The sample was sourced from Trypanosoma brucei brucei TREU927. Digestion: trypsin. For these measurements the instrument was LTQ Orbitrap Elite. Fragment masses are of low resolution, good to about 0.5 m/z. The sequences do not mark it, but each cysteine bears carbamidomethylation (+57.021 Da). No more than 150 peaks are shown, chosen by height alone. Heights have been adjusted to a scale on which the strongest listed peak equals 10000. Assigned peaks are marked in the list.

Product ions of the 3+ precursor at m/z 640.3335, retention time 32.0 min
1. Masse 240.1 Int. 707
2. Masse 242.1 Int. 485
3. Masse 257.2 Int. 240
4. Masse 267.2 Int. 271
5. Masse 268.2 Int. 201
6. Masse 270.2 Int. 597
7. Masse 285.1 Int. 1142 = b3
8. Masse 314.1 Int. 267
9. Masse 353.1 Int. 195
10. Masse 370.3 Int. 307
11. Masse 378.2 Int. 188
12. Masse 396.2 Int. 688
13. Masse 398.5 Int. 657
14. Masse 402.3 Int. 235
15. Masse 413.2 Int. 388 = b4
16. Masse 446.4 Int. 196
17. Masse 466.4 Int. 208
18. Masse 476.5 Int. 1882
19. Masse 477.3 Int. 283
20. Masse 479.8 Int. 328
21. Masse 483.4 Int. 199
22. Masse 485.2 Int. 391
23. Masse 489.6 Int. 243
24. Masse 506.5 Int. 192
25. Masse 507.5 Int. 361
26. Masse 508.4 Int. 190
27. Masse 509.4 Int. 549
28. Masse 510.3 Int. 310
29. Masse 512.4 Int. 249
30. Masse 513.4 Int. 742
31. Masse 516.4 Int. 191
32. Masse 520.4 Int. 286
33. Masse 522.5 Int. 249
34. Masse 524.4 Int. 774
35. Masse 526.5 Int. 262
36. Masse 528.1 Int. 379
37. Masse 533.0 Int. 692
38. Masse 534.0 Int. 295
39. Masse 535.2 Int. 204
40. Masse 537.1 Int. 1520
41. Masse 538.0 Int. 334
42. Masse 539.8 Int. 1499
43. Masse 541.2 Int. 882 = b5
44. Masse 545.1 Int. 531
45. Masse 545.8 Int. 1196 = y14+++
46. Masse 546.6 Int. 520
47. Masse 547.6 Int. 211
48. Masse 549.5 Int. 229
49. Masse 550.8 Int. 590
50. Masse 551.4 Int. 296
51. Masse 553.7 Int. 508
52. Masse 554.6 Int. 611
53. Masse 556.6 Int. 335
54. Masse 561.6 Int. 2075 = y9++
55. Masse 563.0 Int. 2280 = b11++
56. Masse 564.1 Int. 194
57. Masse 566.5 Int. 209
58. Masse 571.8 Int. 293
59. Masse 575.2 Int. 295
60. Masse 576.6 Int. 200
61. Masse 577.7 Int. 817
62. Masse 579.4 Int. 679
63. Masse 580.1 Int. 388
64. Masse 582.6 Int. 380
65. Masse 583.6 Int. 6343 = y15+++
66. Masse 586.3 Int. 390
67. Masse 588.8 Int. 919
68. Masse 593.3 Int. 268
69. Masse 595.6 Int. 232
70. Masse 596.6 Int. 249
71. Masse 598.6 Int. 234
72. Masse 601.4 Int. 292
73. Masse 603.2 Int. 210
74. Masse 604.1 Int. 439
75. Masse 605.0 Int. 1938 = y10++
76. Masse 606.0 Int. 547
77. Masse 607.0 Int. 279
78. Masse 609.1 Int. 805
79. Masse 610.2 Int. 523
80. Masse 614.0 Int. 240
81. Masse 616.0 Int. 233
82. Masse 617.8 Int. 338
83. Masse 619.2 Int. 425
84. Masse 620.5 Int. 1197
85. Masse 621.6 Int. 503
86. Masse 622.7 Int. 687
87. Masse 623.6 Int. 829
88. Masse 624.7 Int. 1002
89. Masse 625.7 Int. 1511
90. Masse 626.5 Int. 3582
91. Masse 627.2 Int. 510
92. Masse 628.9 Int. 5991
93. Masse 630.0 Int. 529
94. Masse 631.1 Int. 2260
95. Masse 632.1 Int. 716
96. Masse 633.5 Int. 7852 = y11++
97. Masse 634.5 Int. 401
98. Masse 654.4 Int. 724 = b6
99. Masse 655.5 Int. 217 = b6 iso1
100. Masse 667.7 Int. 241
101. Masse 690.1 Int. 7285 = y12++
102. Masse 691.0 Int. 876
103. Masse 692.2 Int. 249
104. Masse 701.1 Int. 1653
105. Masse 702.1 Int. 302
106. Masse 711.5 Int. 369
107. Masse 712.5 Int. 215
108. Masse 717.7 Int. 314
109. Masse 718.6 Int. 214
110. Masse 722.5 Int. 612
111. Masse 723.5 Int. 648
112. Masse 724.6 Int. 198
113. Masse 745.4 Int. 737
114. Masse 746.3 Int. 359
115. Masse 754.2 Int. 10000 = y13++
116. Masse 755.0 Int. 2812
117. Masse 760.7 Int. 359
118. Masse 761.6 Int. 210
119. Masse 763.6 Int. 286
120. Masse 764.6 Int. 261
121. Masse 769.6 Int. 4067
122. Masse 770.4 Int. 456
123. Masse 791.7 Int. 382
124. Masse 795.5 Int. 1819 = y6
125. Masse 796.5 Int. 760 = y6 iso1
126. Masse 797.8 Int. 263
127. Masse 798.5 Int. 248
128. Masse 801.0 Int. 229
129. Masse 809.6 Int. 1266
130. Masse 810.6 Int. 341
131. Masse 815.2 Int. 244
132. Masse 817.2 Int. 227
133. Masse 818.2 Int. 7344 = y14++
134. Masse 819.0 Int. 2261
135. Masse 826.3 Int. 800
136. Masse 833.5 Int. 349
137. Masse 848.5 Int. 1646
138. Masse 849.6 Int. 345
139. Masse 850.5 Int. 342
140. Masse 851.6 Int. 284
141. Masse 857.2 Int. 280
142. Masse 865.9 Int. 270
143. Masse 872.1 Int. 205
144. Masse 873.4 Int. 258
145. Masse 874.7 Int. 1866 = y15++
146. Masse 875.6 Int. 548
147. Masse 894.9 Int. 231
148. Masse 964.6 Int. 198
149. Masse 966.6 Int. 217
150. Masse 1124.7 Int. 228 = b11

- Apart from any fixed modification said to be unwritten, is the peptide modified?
  No, none to report.

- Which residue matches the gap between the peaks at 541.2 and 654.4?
  Spacing 113.2 -> leucine or isoleucine (L/I), residue mass 113.1.

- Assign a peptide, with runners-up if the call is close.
  GNLQQLGSGLRPTVYCR
Assignment confidence: 0.99